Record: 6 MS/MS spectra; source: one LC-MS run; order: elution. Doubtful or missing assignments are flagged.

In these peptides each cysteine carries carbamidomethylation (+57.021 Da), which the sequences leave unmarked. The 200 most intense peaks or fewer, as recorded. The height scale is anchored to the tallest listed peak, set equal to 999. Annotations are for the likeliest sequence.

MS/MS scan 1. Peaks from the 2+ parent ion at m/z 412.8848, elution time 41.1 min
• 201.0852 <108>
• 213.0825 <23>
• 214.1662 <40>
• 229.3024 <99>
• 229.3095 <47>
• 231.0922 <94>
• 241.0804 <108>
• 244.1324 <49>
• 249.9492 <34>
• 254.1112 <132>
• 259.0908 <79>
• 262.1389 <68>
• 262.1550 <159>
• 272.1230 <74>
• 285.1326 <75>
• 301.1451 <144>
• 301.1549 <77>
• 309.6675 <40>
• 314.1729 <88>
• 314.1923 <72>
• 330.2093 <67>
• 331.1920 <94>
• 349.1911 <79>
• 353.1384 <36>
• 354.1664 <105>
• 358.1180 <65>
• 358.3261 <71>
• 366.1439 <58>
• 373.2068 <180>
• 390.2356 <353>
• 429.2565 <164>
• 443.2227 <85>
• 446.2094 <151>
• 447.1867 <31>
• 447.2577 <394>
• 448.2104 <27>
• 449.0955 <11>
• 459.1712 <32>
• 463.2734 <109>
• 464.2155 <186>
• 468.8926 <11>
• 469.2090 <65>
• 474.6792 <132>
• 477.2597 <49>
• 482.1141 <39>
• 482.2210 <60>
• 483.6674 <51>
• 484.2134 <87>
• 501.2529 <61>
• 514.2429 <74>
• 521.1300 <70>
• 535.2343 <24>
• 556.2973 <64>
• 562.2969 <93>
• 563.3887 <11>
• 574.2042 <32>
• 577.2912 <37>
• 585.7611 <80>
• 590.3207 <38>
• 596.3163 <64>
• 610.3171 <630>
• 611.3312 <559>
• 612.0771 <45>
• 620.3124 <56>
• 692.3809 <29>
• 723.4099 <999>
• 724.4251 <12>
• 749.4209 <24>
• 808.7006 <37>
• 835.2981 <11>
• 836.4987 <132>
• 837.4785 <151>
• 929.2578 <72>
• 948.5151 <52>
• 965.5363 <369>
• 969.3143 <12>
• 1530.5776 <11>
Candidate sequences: unknown

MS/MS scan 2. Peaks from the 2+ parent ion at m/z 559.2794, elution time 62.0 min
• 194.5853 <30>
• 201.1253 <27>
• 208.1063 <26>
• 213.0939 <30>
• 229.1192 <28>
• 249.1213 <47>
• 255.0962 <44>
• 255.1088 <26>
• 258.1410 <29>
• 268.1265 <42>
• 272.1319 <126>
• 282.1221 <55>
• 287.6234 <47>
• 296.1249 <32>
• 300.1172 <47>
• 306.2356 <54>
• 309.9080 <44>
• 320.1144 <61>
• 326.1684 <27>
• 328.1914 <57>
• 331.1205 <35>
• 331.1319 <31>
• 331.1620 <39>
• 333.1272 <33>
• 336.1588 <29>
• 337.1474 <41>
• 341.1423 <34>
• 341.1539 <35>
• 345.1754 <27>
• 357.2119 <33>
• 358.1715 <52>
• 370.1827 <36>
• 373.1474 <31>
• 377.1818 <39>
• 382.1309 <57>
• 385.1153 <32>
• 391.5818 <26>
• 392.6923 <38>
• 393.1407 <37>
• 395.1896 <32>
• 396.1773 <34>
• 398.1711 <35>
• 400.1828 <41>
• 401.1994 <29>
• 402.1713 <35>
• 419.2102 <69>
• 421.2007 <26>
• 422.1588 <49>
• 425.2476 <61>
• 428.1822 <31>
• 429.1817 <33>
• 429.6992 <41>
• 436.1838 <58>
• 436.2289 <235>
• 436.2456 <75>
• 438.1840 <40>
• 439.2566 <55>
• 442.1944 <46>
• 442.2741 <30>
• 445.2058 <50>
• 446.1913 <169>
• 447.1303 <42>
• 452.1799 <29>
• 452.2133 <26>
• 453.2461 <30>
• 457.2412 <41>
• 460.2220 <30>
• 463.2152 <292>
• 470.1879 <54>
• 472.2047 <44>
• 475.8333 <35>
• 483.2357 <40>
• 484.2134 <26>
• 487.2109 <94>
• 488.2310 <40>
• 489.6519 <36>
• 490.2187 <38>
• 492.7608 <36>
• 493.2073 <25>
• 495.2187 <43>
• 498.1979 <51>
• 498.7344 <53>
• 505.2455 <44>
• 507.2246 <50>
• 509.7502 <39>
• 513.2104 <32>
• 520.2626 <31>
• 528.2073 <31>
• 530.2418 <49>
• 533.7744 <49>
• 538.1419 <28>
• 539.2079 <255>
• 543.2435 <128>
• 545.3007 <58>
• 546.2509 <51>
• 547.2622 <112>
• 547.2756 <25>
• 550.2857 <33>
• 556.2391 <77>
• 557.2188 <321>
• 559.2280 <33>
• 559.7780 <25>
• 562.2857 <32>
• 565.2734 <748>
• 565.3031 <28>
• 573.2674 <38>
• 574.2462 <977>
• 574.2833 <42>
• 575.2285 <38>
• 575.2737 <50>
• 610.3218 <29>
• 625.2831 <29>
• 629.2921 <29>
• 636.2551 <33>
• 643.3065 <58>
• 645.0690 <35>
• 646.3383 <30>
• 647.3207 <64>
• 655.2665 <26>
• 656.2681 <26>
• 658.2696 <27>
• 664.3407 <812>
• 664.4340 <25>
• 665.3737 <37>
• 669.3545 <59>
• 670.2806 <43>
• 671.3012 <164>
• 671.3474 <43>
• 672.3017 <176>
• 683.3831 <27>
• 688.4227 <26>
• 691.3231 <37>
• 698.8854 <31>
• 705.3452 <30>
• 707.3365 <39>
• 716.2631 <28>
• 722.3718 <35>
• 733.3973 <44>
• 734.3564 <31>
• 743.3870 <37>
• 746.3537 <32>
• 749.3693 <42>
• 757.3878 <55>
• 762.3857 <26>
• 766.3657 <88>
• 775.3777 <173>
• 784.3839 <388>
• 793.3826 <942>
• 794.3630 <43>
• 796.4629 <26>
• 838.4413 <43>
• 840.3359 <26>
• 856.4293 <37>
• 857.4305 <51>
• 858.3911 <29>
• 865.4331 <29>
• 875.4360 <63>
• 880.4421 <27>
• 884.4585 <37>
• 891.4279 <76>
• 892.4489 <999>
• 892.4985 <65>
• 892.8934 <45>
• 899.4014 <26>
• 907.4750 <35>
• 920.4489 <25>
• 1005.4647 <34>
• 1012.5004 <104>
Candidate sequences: no confident match

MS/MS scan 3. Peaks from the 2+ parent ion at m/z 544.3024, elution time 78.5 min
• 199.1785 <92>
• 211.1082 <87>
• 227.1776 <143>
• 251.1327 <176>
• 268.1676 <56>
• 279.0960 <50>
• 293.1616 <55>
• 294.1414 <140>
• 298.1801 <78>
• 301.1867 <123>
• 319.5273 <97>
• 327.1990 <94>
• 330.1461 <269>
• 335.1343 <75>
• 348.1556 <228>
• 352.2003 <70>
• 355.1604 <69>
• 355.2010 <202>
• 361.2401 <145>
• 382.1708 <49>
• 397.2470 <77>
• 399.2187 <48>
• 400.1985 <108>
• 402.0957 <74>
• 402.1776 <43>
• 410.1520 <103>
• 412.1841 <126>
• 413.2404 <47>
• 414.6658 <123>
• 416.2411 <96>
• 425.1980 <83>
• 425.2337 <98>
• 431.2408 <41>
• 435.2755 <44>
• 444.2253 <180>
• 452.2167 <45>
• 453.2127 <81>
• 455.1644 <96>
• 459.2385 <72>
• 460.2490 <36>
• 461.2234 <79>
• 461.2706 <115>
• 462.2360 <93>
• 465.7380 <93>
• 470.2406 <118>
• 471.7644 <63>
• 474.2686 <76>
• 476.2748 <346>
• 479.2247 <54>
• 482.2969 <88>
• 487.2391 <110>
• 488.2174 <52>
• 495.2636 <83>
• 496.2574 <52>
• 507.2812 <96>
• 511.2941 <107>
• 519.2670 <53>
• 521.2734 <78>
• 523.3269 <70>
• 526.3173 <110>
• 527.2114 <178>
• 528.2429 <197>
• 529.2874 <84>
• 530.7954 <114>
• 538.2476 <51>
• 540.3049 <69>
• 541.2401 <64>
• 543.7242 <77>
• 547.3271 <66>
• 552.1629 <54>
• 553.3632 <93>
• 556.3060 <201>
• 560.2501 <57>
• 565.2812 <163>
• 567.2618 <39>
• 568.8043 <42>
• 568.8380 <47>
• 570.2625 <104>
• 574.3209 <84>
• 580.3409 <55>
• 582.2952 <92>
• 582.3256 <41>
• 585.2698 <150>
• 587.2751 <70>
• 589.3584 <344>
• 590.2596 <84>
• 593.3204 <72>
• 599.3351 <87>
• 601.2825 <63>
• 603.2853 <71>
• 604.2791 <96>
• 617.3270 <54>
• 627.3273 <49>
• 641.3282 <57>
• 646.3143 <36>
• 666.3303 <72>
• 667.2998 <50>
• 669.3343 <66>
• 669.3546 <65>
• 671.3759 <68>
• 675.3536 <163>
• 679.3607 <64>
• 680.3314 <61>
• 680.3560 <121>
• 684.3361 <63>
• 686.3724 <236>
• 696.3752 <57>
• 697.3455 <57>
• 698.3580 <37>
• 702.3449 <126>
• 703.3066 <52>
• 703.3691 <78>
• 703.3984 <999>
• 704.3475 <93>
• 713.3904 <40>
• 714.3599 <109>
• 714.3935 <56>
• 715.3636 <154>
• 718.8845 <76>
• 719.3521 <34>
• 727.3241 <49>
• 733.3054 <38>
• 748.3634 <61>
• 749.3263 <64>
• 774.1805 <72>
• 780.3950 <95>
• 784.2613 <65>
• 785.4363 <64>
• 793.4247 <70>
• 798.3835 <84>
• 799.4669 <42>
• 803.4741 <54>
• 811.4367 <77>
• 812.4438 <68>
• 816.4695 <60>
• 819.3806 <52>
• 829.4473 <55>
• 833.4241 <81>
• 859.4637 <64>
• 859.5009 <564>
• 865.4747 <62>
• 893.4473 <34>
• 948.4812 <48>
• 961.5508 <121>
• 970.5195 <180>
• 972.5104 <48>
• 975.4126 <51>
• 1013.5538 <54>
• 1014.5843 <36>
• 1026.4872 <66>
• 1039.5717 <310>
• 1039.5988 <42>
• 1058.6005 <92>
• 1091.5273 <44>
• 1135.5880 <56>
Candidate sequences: unassigned

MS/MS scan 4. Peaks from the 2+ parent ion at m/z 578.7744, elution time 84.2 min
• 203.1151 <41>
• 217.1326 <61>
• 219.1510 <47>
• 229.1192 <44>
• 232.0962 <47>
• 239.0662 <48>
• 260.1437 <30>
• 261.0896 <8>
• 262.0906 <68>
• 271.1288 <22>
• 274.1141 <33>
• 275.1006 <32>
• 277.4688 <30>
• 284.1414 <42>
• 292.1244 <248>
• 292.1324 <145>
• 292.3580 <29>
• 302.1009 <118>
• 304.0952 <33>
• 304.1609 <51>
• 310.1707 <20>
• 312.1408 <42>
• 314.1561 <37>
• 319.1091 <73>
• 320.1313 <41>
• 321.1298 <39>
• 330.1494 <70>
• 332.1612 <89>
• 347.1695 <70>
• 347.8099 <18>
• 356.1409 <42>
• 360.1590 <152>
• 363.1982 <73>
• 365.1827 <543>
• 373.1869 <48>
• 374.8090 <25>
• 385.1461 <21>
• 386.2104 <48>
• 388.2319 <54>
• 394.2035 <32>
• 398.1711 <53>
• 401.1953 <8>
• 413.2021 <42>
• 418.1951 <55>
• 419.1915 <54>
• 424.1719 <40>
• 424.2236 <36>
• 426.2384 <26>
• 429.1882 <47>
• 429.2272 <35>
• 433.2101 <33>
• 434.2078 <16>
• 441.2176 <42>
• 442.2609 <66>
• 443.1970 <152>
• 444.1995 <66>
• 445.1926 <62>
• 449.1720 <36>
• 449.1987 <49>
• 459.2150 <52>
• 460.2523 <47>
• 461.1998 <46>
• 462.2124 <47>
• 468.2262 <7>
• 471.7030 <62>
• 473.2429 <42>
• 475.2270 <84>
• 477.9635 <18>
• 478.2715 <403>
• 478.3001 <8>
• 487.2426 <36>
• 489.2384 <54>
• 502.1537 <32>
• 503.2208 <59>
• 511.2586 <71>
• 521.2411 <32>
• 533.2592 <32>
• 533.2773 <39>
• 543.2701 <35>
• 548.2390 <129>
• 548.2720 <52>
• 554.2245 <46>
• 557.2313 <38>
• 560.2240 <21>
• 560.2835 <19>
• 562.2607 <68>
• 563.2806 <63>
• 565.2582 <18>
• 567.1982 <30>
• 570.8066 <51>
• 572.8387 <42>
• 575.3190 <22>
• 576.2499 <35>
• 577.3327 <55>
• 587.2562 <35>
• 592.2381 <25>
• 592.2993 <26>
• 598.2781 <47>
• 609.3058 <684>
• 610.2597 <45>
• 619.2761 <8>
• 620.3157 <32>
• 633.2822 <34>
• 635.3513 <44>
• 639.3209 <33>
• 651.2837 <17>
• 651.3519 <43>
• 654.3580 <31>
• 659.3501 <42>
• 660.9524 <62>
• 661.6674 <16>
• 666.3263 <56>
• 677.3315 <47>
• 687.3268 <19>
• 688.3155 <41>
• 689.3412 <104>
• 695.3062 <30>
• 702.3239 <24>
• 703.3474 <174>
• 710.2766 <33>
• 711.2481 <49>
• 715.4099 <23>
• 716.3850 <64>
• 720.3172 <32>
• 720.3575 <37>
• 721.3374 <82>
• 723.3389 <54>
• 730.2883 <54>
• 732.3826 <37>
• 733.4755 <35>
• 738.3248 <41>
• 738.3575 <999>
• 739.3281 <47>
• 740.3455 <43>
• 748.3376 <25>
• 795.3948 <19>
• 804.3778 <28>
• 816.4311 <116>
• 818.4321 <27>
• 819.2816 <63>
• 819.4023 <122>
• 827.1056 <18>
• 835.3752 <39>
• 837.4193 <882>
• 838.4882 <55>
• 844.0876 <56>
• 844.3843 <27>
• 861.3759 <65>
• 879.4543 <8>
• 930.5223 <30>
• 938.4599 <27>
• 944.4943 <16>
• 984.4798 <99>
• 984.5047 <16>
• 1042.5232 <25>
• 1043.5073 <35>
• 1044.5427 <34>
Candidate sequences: no peptide assigned

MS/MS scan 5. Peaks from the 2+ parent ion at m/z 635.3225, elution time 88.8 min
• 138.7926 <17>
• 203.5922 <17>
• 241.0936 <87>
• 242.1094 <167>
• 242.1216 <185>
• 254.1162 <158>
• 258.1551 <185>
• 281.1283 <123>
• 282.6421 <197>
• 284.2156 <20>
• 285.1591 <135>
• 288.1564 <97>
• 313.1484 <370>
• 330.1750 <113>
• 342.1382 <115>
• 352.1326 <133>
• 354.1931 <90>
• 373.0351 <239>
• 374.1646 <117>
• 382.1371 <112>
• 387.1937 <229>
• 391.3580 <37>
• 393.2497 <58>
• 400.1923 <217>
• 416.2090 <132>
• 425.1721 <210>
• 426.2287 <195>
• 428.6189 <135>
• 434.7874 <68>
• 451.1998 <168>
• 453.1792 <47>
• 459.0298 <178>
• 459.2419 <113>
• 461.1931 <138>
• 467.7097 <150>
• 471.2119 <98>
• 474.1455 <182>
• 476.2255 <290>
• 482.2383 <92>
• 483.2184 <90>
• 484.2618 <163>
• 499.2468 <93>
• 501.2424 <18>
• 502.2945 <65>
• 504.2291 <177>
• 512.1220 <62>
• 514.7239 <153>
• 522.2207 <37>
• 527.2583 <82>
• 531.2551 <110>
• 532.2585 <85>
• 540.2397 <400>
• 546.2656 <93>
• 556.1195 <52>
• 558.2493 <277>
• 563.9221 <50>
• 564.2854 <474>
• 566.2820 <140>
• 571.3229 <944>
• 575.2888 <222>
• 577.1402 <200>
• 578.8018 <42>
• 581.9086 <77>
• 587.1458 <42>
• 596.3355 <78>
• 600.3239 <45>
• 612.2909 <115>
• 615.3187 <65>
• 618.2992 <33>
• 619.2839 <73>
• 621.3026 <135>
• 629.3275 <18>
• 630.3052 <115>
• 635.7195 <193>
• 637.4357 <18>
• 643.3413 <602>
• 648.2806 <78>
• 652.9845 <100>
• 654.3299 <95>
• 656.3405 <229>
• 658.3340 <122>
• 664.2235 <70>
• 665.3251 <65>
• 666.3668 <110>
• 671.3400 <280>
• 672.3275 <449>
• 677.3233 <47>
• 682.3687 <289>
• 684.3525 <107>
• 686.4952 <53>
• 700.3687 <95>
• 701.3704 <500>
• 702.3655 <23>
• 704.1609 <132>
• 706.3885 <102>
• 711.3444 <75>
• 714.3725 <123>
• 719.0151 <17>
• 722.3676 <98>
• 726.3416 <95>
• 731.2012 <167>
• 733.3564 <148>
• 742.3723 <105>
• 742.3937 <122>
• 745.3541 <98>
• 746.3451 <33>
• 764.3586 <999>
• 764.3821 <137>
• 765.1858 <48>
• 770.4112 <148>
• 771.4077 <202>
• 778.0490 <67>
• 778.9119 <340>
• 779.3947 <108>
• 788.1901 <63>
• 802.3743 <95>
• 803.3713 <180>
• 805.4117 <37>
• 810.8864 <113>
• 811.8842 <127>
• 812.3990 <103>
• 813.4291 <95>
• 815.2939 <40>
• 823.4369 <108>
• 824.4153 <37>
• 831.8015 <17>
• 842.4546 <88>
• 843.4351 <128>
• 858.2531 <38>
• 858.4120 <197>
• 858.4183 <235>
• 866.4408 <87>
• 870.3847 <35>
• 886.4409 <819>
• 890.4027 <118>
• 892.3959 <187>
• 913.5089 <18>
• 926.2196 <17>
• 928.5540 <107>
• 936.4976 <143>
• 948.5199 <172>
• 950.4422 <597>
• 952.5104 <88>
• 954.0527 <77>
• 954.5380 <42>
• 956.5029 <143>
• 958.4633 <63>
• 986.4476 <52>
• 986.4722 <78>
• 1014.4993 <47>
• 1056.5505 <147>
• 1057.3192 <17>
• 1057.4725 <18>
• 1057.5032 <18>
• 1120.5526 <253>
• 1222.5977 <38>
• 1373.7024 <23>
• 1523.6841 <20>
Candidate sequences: no peptide assigned

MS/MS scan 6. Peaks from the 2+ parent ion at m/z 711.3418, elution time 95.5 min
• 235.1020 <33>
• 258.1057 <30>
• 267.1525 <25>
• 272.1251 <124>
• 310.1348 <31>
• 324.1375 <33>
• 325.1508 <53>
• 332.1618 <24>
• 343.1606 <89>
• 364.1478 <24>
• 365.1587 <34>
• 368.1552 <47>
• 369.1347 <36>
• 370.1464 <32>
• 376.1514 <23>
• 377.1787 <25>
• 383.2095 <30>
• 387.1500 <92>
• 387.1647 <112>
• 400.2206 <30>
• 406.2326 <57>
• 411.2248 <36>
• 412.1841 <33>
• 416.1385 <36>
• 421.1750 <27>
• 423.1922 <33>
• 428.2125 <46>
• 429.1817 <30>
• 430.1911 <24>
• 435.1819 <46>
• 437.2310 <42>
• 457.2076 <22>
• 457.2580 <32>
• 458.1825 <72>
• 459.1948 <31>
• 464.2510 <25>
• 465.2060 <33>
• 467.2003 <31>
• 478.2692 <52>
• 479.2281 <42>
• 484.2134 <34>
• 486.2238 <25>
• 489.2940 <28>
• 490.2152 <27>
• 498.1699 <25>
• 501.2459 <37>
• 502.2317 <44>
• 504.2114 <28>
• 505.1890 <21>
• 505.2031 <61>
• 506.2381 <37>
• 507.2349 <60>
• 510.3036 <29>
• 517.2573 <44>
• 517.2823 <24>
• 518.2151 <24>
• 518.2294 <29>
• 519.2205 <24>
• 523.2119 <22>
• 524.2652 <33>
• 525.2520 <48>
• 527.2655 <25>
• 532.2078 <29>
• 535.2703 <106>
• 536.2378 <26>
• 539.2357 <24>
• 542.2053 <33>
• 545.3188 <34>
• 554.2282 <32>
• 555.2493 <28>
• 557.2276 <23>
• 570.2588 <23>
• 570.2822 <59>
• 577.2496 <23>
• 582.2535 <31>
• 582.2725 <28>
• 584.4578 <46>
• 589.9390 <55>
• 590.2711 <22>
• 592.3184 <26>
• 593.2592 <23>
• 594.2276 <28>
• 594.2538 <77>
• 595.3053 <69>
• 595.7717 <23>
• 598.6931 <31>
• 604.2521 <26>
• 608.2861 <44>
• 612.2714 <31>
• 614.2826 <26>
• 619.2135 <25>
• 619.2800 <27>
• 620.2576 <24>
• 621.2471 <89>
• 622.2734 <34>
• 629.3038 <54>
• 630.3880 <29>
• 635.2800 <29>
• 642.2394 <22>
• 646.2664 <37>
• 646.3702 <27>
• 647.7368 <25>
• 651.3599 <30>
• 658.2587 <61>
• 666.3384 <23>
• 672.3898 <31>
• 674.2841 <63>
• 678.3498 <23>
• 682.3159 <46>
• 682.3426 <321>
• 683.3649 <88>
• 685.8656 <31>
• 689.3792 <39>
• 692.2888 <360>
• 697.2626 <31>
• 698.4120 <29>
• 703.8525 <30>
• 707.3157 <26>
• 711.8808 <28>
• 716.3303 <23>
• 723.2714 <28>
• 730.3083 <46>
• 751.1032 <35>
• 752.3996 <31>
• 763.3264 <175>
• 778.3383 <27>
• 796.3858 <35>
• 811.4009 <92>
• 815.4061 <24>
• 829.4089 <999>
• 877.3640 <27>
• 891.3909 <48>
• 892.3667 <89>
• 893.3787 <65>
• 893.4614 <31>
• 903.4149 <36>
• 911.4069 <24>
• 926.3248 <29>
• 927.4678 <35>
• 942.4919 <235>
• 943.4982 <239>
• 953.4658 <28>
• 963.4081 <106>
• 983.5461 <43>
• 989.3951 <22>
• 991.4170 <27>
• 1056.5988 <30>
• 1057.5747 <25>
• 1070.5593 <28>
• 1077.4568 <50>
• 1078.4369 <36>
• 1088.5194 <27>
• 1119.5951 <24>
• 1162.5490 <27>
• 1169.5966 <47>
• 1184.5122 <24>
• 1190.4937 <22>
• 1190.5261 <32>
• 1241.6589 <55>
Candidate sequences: unknown

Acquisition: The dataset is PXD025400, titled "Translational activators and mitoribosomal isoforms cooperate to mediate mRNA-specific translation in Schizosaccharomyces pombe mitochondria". The analysed material came from Schizosaccharomyces pombe 927. The study identifies translational activators (Cbp7, Cbp8) and partners controlling Cytb and Cox1 synthesis in fission yeast mitochondria. cMyc-tagged Cbp7, Mrh5 and Ppr4 were immunoprecipitated from mitochondrial extracts, with an untagged wild type as control, and co-purifying proteins were identified by LC-MS/MS. Sample conditions: material: mitochondria; extract: anti-cMyc immunoprecipitate. Digestion enzyme: trypsin. Spectra from timsTOF Pro.